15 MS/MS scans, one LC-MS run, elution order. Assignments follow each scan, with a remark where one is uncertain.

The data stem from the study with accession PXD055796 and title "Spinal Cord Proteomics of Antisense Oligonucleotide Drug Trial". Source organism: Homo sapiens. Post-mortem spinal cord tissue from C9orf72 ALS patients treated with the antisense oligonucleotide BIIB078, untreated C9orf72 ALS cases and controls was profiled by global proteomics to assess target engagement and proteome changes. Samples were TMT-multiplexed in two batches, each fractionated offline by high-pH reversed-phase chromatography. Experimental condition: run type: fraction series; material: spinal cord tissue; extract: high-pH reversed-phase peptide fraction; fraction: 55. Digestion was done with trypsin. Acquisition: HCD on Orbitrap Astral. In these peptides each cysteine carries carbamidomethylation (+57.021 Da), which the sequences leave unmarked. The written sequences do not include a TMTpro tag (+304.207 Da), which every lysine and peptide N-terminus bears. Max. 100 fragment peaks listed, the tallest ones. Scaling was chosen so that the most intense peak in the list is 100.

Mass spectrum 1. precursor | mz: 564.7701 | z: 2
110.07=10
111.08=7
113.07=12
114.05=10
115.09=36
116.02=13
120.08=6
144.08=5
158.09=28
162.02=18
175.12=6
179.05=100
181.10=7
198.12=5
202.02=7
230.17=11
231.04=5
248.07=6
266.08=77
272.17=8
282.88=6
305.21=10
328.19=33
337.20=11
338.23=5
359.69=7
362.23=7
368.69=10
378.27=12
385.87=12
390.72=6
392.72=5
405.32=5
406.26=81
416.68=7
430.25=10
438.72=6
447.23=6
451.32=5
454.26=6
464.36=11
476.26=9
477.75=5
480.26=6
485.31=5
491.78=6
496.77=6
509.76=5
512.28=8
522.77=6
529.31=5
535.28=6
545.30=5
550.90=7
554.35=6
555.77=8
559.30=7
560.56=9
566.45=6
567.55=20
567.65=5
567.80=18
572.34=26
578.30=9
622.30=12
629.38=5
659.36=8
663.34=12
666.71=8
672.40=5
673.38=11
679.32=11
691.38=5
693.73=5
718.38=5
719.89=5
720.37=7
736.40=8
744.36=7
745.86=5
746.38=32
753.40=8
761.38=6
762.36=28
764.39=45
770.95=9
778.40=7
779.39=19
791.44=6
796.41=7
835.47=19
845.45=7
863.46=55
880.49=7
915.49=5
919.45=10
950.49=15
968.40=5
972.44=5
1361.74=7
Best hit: TPCTVSC
Assignment confidence: 95%
Monoisotopic mass: 1127.5276 Da | Taxon: Homo sapiens | Precursor neutral mass: 1127.526 Da | Specificity: one end was not made by the enzyme
Peak annotations:
| m/z | ion |
|---|---|
| 179.05 | y1 |
| 248.07 | y2-H2O |
| 266.08 | y2 |
| 305.21 | cleaved tag |
| 378.27 | a1 |
| 406.26 | b1 |
| 555.77 | p-H2O^2 |
| 663.34 | b3 |
| 736.40 | a4 |
| 746.38 | b4-H2O |
| 764.39 | b4 |
| 835.47 | a5 |
| 845.45 | b5-H2O |
| 863.46 | b5 |
| 950.49 | b6 |

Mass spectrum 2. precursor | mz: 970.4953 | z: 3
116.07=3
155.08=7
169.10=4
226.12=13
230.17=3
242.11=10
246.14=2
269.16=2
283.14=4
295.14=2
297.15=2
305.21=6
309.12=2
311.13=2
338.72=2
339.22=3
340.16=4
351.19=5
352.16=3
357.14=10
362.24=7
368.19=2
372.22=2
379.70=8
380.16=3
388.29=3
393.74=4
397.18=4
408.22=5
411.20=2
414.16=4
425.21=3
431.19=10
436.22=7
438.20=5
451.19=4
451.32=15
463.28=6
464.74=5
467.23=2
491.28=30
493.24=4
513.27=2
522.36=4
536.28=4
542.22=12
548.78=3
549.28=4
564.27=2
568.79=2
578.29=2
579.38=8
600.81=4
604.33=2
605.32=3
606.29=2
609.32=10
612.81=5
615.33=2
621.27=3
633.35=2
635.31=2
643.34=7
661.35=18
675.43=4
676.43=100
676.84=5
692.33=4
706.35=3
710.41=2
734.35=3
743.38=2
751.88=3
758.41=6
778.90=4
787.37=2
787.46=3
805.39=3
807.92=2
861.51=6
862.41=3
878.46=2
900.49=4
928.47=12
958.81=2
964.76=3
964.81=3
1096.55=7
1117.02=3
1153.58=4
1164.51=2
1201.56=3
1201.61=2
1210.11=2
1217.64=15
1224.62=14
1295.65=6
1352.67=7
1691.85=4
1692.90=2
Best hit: HPDVEVDGFSELRWDDQQK isolated at M+1
Assignment confidence: 50%
Precursor neutral mass: 2908.464 Da (M+1 peak)
Peak annotations:
| m/z | ion |
|---|---|
| 305.21 | cleaved tag |
| 451.32 | y1 |
| 548.78 | b7^2 |
| 549.28 | b7^2 isotope |
| 579.38 | y2 |
| 878.46 | y11^2 |
| 1096.55 | b7 |
| 1153.58 | b8 |

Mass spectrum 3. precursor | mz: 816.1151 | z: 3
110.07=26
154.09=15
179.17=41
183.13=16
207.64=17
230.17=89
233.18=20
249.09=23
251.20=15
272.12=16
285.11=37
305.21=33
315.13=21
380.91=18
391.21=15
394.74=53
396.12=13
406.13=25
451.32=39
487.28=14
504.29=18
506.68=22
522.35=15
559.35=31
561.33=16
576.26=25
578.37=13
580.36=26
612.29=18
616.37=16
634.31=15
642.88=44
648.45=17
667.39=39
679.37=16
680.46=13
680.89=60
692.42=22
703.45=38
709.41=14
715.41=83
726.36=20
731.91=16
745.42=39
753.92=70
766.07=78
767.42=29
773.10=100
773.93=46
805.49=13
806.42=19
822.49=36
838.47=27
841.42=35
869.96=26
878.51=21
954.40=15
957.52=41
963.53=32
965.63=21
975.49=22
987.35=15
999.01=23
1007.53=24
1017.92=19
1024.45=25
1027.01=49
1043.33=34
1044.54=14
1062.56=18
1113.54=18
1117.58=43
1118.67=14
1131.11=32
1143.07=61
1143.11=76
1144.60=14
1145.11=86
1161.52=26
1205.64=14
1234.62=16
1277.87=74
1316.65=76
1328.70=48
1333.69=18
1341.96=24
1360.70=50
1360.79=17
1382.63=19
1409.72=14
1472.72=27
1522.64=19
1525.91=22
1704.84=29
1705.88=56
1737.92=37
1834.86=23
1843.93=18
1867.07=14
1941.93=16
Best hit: KVEEHEETFEEK
Assignment confidence: 65%
Precursor neutral mass: 2445.323 Da
Peak annotations:
| m/z | ion |
|---|---|
| 110.07 | imm H |
| 305.21 | cleaved tag |
| 451.32 | y1 |
| 580.36 | y2 |
| 616.37 | b5^2 |
| 680.89 | b6^2 |
| 709.41 | y3 |
| 745.42 | b7^2 |
| 838.47 | y4-H2O |
| 957.52 | y5 |
| 965.63 | b3 |
| 1360.79 | b6 |
| 1737.92 | b9 |

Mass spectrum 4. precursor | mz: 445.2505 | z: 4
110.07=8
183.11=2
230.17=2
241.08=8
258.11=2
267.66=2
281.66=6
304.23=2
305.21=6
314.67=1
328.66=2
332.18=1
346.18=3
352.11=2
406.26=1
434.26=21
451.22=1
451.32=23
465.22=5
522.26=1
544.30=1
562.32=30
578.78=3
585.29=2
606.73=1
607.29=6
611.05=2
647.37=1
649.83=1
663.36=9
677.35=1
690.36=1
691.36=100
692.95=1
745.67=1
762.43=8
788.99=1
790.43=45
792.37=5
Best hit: ENEDHLNGLK isolated at M+1
Assignment confidence: 99%
Monoisotopic mass: 1775.9663 Da | Taxon: Homo sapiens | Precursor neutral mass: 1776.973 Da (M+1 peak)
Peak annotations:
| m/z | ion |
|---|---|
| 110.07 | imm H |
| 305.21 | cleaved tag |
| 406.26 | a1 |
| 434.26 | b1 |
| 451.32 | y1 |
| 465.22 | b5^2 |
| 578.78 | b7^2 |
| 607.29 | b8^2 |
| 663.36 | y9-H2O^2 |
| 677.35 | b3 |
| 792.37 | b4 |

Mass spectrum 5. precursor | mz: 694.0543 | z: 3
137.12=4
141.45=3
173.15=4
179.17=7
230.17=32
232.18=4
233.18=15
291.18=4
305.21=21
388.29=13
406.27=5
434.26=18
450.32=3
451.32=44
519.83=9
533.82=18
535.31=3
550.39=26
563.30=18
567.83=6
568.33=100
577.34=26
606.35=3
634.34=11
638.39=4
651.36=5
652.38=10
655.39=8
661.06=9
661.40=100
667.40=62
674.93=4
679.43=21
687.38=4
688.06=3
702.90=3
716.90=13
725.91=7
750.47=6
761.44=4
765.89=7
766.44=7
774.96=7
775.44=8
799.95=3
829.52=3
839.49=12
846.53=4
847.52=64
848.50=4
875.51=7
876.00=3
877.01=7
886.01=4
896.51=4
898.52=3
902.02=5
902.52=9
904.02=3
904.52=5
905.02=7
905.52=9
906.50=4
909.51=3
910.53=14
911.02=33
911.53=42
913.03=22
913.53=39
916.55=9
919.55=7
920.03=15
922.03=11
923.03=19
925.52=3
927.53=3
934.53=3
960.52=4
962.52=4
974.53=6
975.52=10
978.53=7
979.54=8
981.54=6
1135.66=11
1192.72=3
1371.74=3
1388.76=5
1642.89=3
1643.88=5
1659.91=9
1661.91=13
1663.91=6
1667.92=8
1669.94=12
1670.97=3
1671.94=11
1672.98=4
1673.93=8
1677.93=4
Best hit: EEAKS[Phospho]PAEVK
Assignment confidence: 99%
Monoisotopic mass: 2079.1435 Da | Taxon: Homo sapiens | Precursor neutral mass: 2079.141 Da
Peak annotations:
| m/z | ion |
|---|---|
| 305.21 | cleaved tag |
| 406.27 | a1 |
| 434.26 | b1 |
| 451.32 | y1 |
| 533.82 | b4^2 |
| 535.31 | a2 |
| 550.39 | y2 |
| 563.30 | b2 |
| 568.33 | b5-H3PO4^2 |
| 606.35 | a3 |
| 634.34 | b3 |
| 652.38 | b7-H3PO4^2 |
| 661.40 | p-H3PO4^3 |
| 674.93 | y7-H3PO4^2 |
| 679.43 | y3 |
| 688.06 | p-H2O^3 |
| 716.90 | b8-H3PO4^2 |
| 750.47 | y4 |
| 765.89 | b8^2 |
| 766.44 | b9-H3PO4^2 |
| 774.96 | y9-H3PO4^2 |
| 847.52 | y5 |
| 916.55 | y6-H3PO4 |
| 1135.66 | b5-H3PO4 |

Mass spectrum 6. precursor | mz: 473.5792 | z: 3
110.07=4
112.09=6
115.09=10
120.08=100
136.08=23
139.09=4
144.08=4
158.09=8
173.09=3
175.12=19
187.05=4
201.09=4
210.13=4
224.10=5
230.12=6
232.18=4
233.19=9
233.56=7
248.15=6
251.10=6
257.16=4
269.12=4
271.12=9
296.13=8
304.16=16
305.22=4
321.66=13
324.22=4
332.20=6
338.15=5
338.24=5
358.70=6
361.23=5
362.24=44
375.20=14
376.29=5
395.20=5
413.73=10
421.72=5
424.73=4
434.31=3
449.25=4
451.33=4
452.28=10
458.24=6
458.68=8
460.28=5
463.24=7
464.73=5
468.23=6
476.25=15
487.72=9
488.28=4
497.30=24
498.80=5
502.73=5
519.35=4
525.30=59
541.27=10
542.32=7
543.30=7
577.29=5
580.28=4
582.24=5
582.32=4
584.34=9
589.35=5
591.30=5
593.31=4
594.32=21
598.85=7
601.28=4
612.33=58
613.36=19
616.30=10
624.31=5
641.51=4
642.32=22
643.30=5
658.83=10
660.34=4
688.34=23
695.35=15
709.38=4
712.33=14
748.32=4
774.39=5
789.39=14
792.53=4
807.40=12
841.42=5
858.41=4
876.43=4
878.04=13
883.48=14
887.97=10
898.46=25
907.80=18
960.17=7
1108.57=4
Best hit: no reliable match
Precursor neutral mass: 1417.716 Da

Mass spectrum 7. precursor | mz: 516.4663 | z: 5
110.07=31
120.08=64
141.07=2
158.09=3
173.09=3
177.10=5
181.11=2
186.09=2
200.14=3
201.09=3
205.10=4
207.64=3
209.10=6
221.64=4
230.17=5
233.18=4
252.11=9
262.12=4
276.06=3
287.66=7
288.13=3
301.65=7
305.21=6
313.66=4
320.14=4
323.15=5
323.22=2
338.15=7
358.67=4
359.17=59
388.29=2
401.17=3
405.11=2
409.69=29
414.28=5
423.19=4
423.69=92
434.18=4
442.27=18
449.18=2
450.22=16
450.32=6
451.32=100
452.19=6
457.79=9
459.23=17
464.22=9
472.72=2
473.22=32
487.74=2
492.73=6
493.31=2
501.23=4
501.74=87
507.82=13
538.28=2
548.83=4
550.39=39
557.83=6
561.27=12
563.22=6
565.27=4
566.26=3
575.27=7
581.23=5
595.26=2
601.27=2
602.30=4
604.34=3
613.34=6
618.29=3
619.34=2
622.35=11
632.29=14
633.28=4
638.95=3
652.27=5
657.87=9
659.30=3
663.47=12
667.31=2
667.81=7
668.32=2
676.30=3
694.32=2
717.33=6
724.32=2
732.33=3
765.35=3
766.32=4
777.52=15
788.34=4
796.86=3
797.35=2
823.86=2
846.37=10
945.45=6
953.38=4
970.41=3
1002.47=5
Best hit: HCDEVGFNAEEAHNIVK isolated at M+1
Assignment confidence: 99%
Monoisotopic mass: 2576.2939 Da | Taxon: Homo sapiens | Precursor neutral mass: 2577.295 Da (M+1 peak)
Peak annotations:
| m/z | ion |
|---|---|
| 110.07 | imm H |
| 120.08 | imm F |
| 158.09 | internal NA-CO |
| 173.09 | internal AE-CO |
| 177.10 | internal GF-CO |
| 181.11 | internal AH-CO |
| 186.09 | internal NA |
| 201.09 | internal AE |
| 205.10 | internal GF |
| 209.10 | internal AH |
| 221.64 | b1^2 |
| 252.11 | internal HN |
| 262.12 | internal FN |
| 276.06 | internal CD |
| 301.65 | b2^2 |
| 305.21 | cleaved tag |
| 320.14 | internal EAH-H2O |
| 323.15 | internal AHN |
| 338.15 | internal EAH |
| 359.17 | b3^2 |
| 401.17 | internal DEVG |
| 405.11 | internal CDE |
| 414.28 | a1 |
| 423.69 | b4^2 |
| 442.27 | b1 |
| 451.32 | y1 |
| 452.19 | internal EAHN |
| 457.79 | y5^2 |
| 464.22 | b5-H2O^2 |
| 473.22 | b5^2 |
| 492.73 | b6-H2O^2 |
| 493.31 | y6^2 |
| 501.74 | b6^2 |
| 548.83 | y7-H2O^2 |
| 550.39 | y2 |
| 557.83 | y7^2 |
| 566.26 | b7-H2O^2 |
| 575.27 | b7^2 |
| 602.30 | b2 |
| 613.34 | y8-H2O^2 |
| 622.35 | y8^2 |
| 632.29 | b8^2 |
| 638.95 | b14^3 |
| 657.87 | y9^2 |
| 659.30 | b9-NH3^2 |
| 663.47 | y3 |
| 667.81 | b9^2 |
| 717.33 | b3 |
| 732.33 | b10^2 |
| 777.52 | y4 |
| 788.34 | b11-NH3^2 |
| 796.86 | b11^2 |
| 823.86 | b12-NH3^2 |
| 846.37 | b4 |
| 945.45 | b5 |
| 1002.47 | b6 |

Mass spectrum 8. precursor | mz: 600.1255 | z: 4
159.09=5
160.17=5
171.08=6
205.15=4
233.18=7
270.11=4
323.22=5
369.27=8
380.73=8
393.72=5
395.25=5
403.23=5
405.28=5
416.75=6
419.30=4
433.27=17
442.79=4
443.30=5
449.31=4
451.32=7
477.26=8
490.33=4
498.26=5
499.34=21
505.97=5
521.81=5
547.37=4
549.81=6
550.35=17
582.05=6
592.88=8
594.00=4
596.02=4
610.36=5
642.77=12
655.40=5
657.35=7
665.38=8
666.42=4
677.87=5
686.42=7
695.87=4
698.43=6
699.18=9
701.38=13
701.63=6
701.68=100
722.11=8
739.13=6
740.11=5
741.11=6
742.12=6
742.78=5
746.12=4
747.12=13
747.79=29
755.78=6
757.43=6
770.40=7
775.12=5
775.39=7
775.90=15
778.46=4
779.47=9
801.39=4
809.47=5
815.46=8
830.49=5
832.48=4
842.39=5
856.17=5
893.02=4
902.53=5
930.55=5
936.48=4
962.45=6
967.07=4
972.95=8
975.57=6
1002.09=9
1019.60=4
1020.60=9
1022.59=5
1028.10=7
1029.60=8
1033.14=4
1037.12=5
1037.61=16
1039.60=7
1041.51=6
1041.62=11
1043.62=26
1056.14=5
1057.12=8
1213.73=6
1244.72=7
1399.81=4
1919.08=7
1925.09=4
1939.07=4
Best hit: KFIWNSEKK isolated at M+1
Assignment confidence: 85%
Monoisotopic mass: 2395.4734 Da | Taxon: Homo sapiens | Precursor neutral mass: 2396.473 Da (M+1 peak)
Peak annotations:
| m/z | ion |
|---|---|
| 159.09 | imm W |
| 369.27 | b1^2 |
| 442.79 | b2^2 |
| 451.32 | y1 |
| 490.33 | b3-H2O^2 |
| 499.34 | b3^2 |
| 550.35 | y4^2 |
| 757.43 | b7^2 |
| 830.49 | y8^2 |
| 1213.73 | y5 |
| 1399.81 | y6 |

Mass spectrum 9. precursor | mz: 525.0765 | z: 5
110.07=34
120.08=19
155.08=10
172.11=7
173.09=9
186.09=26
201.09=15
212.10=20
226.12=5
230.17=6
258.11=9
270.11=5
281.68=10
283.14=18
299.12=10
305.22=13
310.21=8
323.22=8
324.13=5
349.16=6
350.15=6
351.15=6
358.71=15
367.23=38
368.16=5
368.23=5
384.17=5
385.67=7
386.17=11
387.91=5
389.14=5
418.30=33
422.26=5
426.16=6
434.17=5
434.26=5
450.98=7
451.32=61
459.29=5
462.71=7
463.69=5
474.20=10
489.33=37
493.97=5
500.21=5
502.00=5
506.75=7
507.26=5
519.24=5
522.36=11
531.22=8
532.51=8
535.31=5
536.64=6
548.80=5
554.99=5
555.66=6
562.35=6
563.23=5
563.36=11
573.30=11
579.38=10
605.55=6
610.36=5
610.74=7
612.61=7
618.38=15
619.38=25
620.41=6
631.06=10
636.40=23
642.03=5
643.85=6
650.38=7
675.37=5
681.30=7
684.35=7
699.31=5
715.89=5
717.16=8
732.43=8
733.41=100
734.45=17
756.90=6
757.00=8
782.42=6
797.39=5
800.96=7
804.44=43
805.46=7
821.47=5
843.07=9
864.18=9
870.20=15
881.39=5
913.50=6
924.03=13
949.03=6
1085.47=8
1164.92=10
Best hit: LAEDAPNFDGPAAEGQPGQK isolated at M+1
Assignment confidence: 99%
Monoisotopic mass: 2619.3426 Da | Taxon: Homo sapiens | Precursor neutral mass: 2620.346 Da (M+1 peak)
Peak annotations:
| m/z | ion |
|---|---|
| 120.08 | imm F |
| 226.12 | internal GPA |
| 258.11 | internal AEG |
| 270.11 | internal DGP |
| 281.68 | y2-NH3^2 |
| 283.14 | internal APN |
| 305.22 | cleaved tag |
| 358.71 | y4-NH3^2 |
| 367.23 | y4^2 |
| 386.17 | internal AEGQ |
| 418.30 | b1 |
| 434.17 | internal NFDG |
| 451.32 | y1 |
| 474.20 | internal PNFD |
| 489.33 | b2 |
| 531.22 | internal PNFDG |
| 562.35 | y2-NH3 |
| 579.38 | y2 |
| 618.38 | b3 |
| 619.38 | y3-NH3 |
| 636.40 | y3 |
| 643.85 | y10^2 |
| 733.41 | b4 |
| 804.44 | b5 |

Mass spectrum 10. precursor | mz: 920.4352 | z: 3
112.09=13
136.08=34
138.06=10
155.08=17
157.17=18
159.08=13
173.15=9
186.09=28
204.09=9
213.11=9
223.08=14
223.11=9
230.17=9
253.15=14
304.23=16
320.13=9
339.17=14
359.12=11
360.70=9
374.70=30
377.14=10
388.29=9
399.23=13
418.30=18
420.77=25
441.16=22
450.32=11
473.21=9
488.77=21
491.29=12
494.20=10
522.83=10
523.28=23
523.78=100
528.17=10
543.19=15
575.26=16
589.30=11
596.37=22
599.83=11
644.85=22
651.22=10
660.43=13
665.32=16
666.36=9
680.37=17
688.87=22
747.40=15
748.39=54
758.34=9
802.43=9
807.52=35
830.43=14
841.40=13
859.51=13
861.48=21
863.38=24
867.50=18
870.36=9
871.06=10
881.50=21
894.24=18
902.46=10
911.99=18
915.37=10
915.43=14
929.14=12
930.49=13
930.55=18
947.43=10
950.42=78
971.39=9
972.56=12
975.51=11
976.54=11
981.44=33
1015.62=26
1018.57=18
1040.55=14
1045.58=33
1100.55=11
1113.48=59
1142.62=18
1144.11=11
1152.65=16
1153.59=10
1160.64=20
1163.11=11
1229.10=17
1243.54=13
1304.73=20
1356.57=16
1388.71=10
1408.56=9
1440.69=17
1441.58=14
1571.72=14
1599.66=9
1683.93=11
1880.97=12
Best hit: WEQINALGADNEYSSQEESQR isolated at M+1
Assignment confidence: 90%
Monoisotopic mass: 2757.2803 Da | Taxon: Homo sapiens | Precursor neutral mass: 2758.284 Da (M+1 peak)
Peak annotations:
| m/z | ion |
|---|---|
| 112.09 | imm R-NH3 |
| 136.08 | imm Y |
| 491.29 | b1 |
| 748.39 | b3 |
| 758.34 | y6-H2O |
| 861.48 | b4 |
| 863.38 | y7 |
| 950.42 | y8 |
| 975.51 | b5 |
| 1113.48 | y9 |
| 1142.62 | b7-NH3 |
| 1356.57 | y11 |
| 1599.66 | y14 |

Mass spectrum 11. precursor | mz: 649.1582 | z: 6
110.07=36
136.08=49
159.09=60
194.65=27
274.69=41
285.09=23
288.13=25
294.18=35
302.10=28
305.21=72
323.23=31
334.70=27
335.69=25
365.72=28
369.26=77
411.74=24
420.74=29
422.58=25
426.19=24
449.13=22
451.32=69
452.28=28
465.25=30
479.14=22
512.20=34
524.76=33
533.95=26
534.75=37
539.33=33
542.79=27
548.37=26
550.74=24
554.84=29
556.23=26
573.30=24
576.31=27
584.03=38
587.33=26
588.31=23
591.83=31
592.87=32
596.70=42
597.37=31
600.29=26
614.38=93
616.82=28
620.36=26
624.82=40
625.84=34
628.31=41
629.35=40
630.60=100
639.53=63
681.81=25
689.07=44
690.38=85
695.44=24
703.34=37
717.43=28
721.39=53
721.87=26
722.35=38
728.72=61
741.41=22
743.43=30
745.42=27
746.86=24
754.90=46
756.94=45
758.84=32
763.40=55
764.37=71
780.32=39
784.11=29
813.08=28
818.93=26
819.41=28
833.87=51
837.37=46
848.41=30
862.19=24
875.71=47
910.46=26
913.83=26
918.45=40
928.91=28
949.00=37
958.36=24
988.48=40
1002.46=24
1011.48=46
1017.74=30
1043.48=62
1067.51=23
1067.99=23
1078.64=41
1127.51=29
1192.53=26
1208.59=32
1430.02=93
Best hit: KPEDWDEEM[Oxidation]DGEWEPPVIQNPEYK isolated at M+1
Assignment confidence: 80%
Precursor neutral mass: 3888.906 Da (M+1 peak)
Peak annotations:
| m/z | ion |
|---|---|
| 136.08 | imm Y |
| 159.09 | imm W |
| 294.18 | internal PPV |
| 305.21 | cleaved tag |
| 369.26 | b1^2 |
| 411.74 | y4-H2O^2 |
| 420.74 | y4^2 |
| 449.13 | internal EM[Oxidation]DG |
| 451.32 | y1 |
| 614.38 | y2 |
| 690.38 | b6^2 |
| 743.43 | y3 |
| 754.90 | b7^2 |
| 819.41 | b8^2 |
| 1043.48 | b12^2 |
| 1078.64 | b4 |
| 1127.51 | b13-H2O^2 |
| 1192.53 | b14-NH3^2 |

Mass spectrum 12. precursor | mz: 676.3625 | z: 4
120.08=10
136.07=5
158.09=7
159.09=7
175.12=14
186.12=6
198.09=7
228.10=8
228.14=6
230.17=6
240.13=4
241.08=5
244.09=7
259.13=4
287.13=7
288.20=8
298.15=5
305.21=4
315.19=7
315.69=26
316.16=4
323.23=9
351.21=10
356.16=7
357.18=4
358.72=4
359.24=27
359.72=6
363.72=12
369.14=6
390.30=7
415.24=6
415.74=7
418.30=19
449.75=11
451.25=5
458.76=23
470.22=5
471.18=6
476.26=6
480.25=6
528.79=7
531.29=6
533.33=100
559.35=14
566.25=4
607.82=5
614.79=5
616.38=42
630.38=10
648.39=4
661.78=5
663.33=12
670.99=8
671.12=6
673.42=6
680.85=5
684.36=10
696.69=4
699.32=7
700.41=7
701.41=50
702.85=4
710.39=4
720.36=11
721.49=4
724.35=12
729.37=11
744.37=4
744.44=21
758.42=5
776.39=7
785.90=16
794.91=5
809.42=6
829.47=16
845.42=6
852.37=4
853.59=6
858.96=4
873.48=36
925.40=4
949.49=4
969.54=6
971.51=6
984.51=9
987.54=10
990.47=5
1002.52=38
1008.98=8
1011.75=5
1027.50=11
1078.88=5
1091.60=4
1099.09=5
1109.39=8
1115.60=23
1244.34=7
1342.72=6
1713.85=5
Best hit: LDPAQSASREN[Deamidated]LLEEQGSIALR
Assignment confidence: 90%
Monoisotopic mass: 2701.4207 Da | Taxon: Homo sapiens | Precursor neutral mass: 2701.421 Da
Peak annotations:
| m/z | ion |
|---|---|
| 158.09 | y1-NH3 |
| 175.12 | y1 |
| 287.13 | internal AQS |
| 288.20 | y2 |
| 305.21 | cleaved tag |
| 359.24 | y3 |
| 363.72 | y7-H2O^2 |
| 390.30 | a1 |
| 418.30 | b1 |
| 533.33 | b2 |
| 559.35 | y5 |
| 616.38 | y6 |
| 630.38 | b3 |
| 673.42 | a4 |
| 701.41 | b4 |
| 729.37 | b11-NH3^2 |
| 744.44 | y7 |
| 785.90 | b12-NH3^2 |
| 829.47 | b5 |
| 873.48 | y8 |
| 969.54 | b7-H2O |
| 984.51 | y9-H2O |
| 987.54 | b7 |
| 1002.52 | y9 |
| 1115.60 | y10 |

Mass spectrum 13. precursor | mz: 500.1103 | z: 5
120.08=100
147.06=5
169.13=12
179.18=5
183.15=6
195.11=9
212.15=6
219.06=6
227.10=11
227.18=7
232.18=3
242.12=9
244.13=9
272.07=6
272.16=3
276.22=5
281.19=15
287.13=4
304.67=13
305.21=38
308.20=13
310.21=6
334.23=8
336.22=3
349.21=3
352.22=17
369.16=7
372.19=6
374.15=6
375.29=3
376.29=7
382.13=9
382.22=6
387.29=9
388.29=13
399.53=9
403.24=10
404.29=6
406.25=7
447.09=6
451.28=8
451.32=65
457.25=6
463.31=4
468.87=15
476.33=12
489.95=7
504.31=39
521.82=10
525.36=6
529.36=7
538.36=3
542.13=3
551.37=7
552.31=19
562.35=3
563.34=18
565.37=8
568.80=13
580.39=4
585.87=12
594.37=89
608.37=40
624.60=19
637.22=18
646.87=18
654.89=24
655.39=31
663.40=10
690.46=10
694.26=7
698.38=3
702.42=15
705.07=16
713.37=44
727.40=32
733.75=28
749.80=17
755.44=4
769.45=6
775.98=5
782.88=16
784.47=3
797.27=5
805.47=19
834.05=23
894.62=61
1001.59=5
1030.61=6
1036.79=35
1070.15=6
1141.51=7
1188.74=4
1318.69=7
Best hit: VFGFKPPIPVPEQK isolated at M+1
Assignment confidence: 99%
Monoisotopic mass: 2494.5133 Da | Taxon: Homo sapiens | Precursor neutral mass: 2495.515 Da (M+1 peak)
Peak annotations:
| m/z | ion |
|---|---|
| 120.08 | imm F |
| 305.21 | cleaved tag |
| 308.20 | internal PPI |
| 310.21 | internal IPV |
| 376.29 | a1 |
| 403.24 | y4^2 |
| 404.29 | b1 |
| 451.32 | y1 |
| 562.35 | y2-NH3 |
| 580.39 | a3 |
| 585.87 | b5-NH3^2 |
| 594.37 | b5^2 |
| 608.37 | b3 |
| 654.89 | y9^2 |
| 655.39 | y9^2 isotope |
| 755.44 | b4 |
| 805.47 | y4 |
| 1001.59 | y6 |

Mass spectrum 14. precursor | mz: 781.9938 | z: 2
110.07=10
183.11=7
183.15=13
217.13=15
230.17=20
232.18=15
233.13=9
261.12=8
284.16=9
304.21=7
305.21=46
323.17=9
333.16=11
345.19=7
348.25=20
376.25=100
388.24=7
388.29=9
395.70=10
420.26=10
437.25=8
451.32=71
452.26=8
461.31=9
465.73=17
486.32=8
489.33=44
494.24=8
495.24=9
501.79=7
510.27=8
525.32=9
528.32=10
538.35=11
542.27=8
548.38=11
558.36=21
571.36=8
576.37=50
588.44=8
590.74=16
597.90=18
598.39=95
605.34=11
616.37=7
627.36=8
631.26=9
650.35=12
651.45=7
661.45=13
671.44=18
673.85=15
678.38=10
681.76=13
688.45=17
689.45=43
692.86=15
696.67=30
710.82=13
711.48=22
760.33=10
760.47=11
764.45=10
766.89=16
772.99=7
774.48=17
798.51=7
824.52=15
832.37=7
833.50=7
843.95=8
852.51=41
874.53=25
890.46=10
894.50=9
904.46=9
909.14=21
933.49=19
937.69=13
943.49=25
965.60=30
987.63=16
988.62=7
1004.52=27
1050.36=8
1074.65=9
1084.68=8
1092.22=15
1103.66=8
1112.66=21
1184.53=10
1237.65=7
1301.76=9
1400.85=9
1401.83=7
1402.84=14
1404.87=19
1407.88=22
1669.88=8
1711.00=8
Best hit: ALSLYLFK
Assignment confidence: 99%
Monoisotopic mass: 1561.9729 Da | Precursor neutral mass: 1561.973 Da | Specificity: one end was not made by the enzyme
Peak annotations:
| m/z | ion |
|---|---|
| 305.21 | cleaved tag |
| 348.25 | a1 |
| 376.25 | b1 |
| 451.32 | y1 |
| 489.33 | b2 |
| 548.38 | a3 |
| 558.36 | b3-H2O |
| 576.37 | b3 |
| 598.39 | y2 |
| 661.45 | a4 |
| 671.44 | b4-H2O |
| 689.45 | b4 |
| 711.48 | y3 |
| 772.99 | p-H2O^2 |
| 824.52 | a5 |
| 852.51 | b5 |
| 874.53 | y4 |
| 965.60 | b6 |
| 987.63 | y5 |
| 1074.65 | y6 |
| 1112.66 | b7 |

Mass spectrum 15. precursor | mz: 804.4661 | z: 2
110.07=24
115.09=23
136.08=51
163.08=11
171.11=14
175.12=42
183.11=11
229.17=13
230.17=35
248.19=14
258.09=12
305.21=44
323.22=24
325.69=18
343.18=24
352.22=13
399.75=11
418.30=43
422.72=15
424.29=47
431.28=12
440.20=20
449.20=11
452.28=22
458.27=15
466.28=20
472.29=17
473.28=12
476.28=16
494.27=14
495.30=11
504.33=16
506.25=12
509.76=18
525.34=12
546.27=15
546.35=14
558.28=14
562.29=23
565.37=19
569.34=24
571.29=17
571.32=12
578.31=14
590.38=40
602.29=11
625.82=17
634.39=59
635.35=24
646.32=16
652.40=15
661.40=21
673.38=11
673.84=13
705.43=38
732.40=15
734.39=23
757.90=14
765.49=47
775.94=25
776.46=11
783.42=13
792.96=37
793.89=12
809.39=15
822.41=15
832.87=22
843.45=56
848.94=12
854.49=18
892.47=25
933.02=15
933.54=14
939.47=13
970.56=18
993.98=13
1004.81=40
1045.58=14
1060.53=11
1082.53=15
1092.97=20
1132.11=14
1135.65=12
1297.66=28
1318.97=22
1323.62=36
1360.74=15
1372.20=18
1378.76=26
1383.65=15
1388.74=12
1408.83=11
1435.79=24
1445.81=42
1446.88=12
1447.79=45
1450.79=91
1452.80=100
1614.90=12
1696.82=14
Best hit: FLSLPCILNAR
Assignment confidence: 99%
Monoisotopic mass: 1606.9190 Da | Taxon: Homo sapiens | Precursor neutral mass: 1606.918 Da | Specificity: one end was not made by the enzyme
Peak annotations:
| m/z | ion |
|---|---|
| 175.12 | y1 |
| 305.21 | cleaved tag |
| 424.29 | a1 |
| 452.28 | b1 |
| 473.28 | y4 |
| 565.37 | b2 |
| 569.34 | y5-NH3 |
| 634.39 | b3-H2O |
| 652.40 | b3 |
| 765.49 | b4 |
| 843.45 | y7 |
| 1135.65 | b7 |